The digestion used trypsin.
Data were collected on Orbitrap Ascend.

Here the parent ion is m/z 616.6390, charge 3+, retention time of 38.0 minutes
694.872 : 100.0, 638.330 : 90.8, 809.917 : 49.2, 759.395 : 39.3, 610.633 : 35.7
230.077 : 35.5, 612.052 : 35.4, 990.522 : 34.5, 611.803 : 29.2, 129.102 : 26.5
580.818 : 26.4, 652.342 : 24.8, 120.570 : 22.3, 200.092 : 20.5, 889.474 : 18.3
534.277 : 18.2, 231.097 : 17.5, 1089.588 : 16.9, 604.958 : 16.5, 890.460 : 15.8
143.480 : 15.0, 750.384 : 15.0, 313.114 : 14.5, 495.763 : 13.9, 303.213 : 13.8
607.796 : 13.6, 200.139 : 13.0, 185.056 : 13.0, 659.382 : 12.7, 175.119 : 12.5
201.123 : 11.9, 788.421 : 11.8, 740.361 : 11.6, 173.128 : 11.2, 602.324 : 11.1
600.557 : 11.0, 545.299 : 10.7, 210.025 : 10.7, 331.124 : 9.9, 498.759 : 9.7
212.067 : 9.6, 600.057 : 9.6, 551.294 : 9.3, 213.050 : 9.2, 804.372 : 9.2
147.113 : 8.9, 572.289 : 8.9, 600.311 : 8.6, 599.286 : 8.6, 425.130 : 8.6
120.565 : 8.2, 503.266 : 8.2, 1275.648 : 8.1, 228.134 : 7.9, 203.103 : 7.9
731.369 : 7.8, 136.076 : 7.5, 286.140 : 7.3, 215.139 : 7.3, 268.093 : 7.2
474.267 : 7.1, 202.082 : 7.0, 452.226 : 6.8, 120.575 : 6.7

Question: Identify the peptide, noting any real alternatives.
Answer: DNTELN(deam)AVTTELQDRK
Reliability: very strong, 99%

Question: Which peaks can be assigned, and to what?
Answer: 147.113 y1, 303.213 y2, 659.382 y5, 788.421 y6, 889.474 y7, 990.522 y8, 495.763 y8²⁺, 1089.588 y9, 545.299 y9²⁺, 580.818 y10²⁺, 1275.648 y11, 638.330 y11²⁺, 694.872 y12²⁺, 759.395 y13²⁺, 809.917 y14²⁺, 230.077 b2, 331.124 b3, 129.102 y1-H2O, 750.384 y13-H2O²⁺, 212.067 b2-H2O, 213.050 b2-NH3, 313.114 b3-H2O, 202.082 a2, 610.633 parent-H2O³⁺, 173.128 int. VT-CO, 201.123 int. VT, 203.103 int. TT, 231.097 int. TE, 286.140 int. N(deam)AV

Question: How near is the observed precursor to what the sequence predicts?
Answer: The calculated m/z is 616.6376, so the error is +2.3 ppm.

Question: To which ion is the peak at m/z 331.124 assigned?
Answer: That's b3 at m/z 331.124, in other words the first 3 residues (DNT), charge 1+.

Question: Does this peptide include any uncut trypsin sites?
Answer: The chain stayed uncut after R15, which makes 1.